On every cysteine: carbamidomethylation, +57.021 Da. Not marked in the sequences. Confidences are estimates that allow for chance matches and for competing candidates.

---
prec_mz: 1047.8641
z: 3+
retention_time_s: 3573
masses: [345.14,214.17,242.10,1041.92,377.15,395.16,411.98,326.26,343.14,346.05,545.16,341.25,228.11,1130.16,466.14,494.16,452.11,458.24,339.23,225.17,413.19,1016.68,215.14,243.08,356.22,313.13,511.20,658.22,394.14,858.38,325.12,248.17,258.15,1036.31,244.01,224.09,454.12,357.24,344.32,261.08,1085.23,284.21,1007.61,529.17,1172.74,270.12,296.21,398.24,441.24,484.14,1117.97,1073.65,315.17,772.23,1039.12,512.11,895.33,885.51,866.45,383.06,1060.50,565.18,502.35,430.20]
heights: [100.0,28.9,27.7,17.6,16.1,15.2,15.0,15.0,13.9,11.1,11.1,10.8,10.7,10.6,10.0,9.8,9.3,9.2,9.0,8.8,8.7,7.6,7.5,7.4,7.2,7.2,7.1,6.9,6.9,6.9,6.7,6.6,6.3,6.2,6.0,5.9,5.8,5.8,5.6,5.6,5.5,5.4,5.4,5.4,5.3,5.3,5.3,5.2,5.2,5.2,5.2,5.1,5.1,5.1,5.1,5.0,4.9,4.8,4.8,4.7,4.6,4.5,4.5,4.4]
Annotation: 248.17 = y2; 345.14 = y3; 458.24 = y4; 394.14 = y7++; 858.38 = y8; 242.10 = b2; 343.14 = b3; 430.20 = b4; 529.17 = b5; 1085.23 = b20++; 441.24 = y4-NH3; 224.09 = b2-H2O; 225.17 = b2-NH3; 325.12 = b3-H2O; 511.20 = b5-H2O; 866.45 = b9-H2O; 214.17 = a2; 315.17 = a3; 545.16 = y5 or y10++; 1041.92 = precursor-H2O+++
Rank 1: QLTSVQGGLLIQDLDMHGFDDAEISIPTK, 99%
Modifications: none
Elemental formula: C137H221N35O47S
Intensity explained: 47%
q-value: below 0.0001
Protein: Bifunctional purine biosynthesis protein PurH (purH, P12048)
Residues: 364-392
Order not shown by the fragments: Q1-L2, Q6-D20, E23-S25, T28-K29

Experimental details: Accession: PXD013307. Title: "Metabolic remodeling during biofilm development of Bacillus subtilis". The sample under study is from Bacillus subtilis subsp. subtilis NCIB 3610 = ATCC 6051 = DSM 10. Protein digestion was performed with trypsin. Acquired with HCD fragmentation. The fragment scans are low resolution (about ±0.5 m/z).